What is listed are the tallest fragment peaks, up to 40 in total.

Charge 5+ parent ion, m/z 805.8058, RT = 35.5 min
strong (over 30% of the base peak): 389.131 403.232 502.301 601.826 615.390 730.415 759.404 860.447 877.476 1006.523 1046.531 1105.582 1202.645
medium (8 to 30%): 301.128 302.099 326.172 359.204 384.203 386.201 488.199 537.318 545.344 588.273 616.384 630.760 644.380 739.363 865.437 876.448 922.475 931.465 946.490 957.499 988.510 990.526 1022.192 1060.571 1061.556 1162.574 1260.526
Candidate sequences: {"LDSGEDVFVHYSALQGDGFKTLKEGEPVEFDIVQGAK": 0.60}
Explained peaks: 403.23 = y4, 502.30 = y5, 615.39 = y6, 730.42 = y7, 877.48 = y8, 1006.52 = y9, 1105.58 = y10, 1202.65 = y11, 601.83 = y11++, 386.20 = y4-NH3, 860.45 = y8-NH3, 988.51 = y9-H2O, 302.10 = int(GED), 326.17 = int(EPV), 384.20 = int(FVH), 389.13 = int(DSGE)

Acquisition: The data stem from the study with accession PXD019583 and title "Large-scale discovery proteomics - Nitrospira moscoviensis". Organism: Nitrospira moscoviensis. Conditions of this sample: strain: M-1; genome: NZ_CP011801.1; material: cells; medium: NOB mineral salts medium with nitrite; setting: membrane bioreactor, steady state; extract: membrane protein fraction (DDM solubilised). The protein sample was treated with trypsin for digestion. MS instrument: Q Exactive.